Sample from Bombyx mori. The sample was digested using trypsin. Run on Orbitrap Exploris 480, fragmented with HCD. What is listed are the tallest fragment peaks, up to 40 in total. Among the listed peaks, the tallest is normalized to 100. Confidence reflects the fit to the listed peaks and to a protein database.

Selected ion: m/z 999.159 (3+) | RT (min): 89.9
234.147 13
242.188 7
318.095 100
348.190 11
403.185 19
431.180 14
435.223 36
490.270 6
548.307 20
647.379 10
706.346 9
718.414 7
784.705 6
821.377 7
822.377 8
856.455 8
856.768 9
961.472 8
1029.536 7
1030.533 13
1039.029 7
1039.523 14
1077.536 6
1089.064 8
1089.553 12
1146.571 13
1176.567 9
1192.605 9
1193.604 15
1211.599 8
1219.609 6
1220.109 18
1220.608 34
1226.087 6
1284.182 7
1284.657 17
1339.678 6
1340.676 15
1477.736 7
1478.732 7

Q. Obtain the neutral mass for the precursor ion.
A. 2994.455 Da, i.e. (m/z − 1.00728) × 3.

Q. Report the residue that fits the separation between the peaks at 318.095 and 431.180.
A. Delta = 113.085; match: leucine or isoleucine (L/I) (residue mass 113.084).

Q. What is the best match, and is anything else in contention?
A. SDDIKFDVGVVENTHFYSSHAVISNSK (99%)

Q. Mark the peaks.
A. y2 at 234.147, y3 at 348.190, y4 at 435.223, y5 at 548.307, y6 at 647.379, y7 at 718.414, y10 at 1029.536, y11 at 1192.605, y12 at 1339.678, b3 at 318.095, b4 at 431.180, b6 at 706.346, b7 at 821.377, a4 at 403.185, IK internal at 242.188, KFDV internal at 490.270

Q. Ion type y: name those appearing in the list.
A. y2, y3, y4, y5, y6, y7, y10, y11 and y12.

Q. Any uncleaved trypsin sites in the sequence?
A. 1 in total, after K5.